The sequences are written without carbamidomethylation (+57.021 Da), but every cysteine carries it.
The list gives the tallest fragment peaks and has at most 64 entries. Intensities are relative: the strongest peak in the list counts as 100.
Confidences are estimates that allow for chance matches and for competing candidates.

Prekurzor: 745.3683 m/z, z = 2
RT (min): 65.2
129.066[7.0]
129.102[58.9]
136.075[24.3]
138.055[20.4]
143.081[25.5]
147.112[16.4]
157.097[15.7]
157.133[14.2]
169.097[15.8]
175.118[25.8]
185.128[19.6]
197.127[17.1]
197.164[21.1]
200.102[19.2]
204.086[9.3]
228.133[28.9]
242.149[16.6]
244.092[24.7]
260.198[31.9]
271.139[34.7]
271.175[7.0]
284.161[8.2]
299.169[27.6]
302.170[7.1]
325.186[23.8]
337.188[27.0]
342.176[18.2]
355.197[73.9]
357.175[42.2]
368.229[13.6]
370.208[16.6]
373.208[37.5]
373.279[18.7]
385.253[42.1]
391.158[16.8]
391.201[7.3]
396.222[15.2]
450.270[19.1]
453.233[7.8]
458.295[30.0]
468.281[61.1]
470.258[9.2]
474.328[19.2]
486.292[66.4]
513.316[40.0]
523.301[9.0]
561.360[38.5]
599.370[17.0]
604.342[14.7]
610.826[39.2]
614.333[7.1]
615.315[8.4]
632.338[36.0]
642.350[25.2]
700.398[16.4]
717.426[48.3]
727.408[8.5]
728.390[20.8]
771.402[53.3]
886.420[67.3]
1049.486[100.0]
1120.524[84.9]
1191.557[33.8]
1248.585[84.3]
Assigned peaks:
175.12,y1
385.25,y3
513.32,y5
642.35,y6
771.40,y7
886.42,y8
1049.49,y9
1120.52,y10
1191.56,y11
1248.59,y12
143.08,b2
242.15,b3
299.17,b4
370.21,b5
271.18,y2-NH3
368.23,y3-NH3
200.10,internal GAA
228.13,internal AVG
136.08,imm(Y)
Likeliest peptide: AAVGAAYDEEGAPLR
Estimated confidence: secure
PTMs: none | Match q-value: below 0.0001 | Organism: Mus musculus | Observed mass: 1488.722 Da

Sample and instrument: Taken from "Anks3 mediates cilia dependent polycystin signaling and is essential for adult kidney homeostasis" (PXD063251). Sampled organism(s): Mus musculus. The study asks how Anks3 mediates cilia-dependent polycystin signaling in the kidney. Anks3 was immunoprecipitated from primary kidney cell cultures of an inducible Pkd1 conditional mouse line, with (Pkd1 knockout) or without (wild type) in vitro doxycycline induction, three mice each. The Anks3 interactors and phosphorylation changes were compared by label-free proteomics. Sample conditions: strain: Pkd1 flox/flox; Pax8rtTA; TetOCre; material: primary kidney cell culture; extract: anti-Anks3 immunoprecipitate, 75 kDa gel band. Digestion was done with trypsin. The experiment used Q Exactive Plus as its mass spectrometer.